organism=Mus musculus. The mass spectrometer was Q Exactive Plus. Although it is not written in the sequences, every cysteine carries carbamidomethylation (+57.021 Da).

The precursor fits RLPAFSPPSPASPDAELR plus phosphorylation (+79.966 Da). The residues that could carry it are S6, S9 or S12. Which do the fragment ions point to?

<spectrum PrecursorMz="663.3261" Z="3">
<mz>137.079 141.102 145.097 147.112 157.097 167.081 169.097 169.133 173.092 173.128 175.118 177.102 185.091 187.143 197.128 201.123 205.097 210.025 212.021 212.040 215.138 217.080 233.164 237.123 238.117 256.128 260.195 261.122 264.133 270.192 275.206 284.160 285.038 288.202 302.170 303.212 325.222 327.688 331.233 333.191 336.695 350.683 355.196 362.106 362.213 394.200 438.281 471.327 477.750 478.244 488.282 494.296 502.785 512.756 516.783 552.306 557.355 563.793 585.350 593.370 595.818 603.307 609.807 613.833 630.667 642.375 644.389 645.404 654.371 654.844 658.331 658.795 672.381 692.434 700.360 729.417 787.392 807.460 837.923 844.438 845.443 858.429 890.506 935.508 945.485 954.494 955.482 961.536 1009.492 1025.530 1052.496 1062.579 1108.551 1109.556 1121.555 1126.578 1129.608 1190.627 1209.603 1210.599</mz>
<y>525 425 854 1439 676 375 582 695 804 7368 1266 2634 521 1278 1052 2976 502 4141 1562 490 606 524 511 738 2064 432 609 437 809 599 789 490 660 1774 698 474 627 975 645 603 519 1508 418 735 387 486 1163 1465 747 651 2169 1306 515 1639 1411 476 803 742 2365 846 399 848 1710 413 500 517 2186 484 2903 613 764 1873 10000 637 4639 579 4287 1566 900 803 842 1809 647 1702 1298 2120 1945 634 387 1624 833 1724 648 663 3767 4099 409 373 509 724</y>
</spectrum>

The peptide is RLPAFSPPS(+79.97)PASPDAELR, with the modification on S9. Fits S9, not S6: b6++ at 336.695, y12++ at 658.795 and b6 at 672.381. For y9++ at 478.244, y7 at 787.392 and y9 at 955.482, S9 gives a match and placement on S12 gives none.

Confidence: secure
Fragment annotation: 141.102 int PA-CO; 157.097 int SP-CO; 167.081 int SP-H2O; 169.097 int PA; 175.118 y1; 185.091 int SP; 238.117 int PAS-H2O; 256.128 int PAS; 270.192 b2; 288.202 y2; 327.688 b6-H2O++; 336.695 b6++; 350.683 y6++; 362.106 int PPS(+79.97); 394.200 y7++; 438.281 b4; 478.244 y9++; 488.282 y4; 512.756 y10-H3PO4++; 516.783 b10-H3PO4++; 552.306 b11-H3PO4++; 557.355 a5; 585.350 b5; 595.818 b12-H3PO4++; 603.307 y5; 609.807 y12-H3PO4++; 630.667 precursor-H3PO4+++; 644.389 a6; 654.371 b6-H2O; 658.795 y12++; 672.381 b6; 700.360 y6; 787.392 y7; 858.429 y8; 935.508 b9-H3PO4; 955.482 y9; 1121.555 y11-H3PO4; 1190.627 b12-H3PO4